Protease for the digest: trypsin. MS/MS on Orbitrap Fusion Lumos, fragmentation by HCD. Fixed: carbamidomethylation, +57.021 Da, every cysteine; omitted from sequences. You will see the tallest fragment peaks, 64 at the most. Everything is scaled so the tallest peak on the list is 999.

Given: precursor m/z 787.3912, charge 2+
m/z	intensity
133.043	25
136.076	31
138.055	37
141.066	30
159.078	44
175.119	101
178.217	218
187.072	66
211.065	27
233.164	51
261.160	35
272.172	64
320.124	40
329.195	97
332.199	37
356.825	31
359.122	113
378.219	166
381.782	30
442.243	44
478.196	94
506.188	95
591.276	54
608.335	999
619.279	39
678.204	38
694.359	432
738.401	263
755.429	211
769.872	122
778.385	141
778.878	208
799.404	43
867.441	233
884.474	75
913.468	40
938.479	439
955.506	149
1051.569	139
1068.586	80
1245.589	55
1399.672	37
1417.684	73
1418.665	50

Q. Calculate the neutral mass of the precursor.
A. Neutral mass = 2 × (m/z − 1.00728) = 1572.768 Da.

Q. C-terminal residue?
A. Arginine [R].

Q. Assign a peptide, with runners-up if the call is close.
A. GEGDFLAEGGGVRGPR 99%

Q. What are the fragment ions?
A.
608.335,y12^2
938.479,y10-NH3
694.359,y14^2
738.401,y8-NH3
867.441,y9-NH3
755.429,y8
778.878,prec-NH3^2
378.219,y8^2
955.506,y10
778.385,prec-H2O^2
1051.569,y11-NH3
359.122,b4
175.119,y1
329.195,y3
506.188,b5
478.196,a5
1068.586,y11
884.474,y9
187.072,b2
272.172,y2
1245.589,b13
591.276,a6
233.164,int FL-CO
159.078,a2
320.124,int GDF
619.279,b6
1399.672,b15
332.199,int FLA
261.160,int FL

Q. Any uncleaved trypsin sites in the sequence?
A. Missed after R13; count 1.

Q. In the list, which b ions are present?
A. b2, b4, b5, b6, b13 and b15.